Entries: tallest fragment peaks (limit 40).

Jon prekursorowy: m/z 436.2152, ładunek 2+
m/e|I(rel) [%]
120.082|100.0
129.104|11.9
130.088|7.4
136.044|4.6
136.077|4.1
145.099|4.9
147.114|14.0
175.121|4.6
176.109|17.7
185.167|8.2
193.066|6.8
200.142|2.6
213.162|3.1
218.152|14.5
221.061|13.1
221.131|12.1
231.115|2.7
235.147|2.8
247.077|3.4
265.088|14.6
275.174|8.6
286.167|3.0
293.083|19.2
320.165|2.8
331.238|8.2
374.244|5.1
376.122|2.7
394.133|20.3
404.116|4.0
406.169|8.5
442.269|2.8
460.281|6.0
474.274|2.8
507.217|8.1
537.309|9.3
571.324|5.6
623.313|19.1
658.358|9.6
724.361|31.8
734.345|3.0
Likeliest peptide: FTM(+31.99)ELAK
Confidence: probable
Theoretical neutral mass: 870.4157 Da
Precursor mass error: +0.2 ppm
Intensity explained: 71%
Bond coverage: 6 of 6
Measured neutral mass: 870.416 Da
Ions assigned: 120.082 imm(F), 129.104 y1-H2O, 130.088 y1-NH3, 147.114 y1, 200.142 y2-H2O, 218.152 y2, 221.131 a2, 231.115 b2-H2O, 247.077 internal TM(+31.99)-H2O, 265.088 internal TM(+31.99), 293.083 internal M(+31.99)E, 331.238 y3, 376.122 internal TM(+31.99)E-H2O, 394.133 internal TM(+31.99)E, 406.169 internal M(+31.99)EL, 442.269 y4-H2O, 460.281 y4, 507.217 internal TM(+31.99)EL, 623.313 y5, 724.361 y6

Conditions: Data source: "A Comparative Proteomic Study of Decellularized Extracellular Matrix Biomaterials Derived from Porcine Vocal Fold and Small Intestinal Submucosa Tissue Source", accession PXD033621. Taxonomy: Sus scrofa. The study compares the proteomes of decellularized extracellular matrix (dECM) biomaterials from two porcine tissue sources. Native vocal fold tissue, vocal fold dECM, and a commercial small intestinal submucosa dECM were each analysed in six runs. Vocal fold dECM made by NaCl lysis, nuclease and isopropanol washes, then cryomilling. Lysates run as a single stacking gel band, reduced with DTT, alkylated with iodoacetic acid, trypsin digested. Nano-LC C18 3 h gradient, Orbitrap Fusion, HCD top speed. Recorded for this sample: material: small intestinal submucosa; treatment: decellularized (commercial). Digestion enzyme: trypsin. Analysis was carried out on Orbitrap Fusion.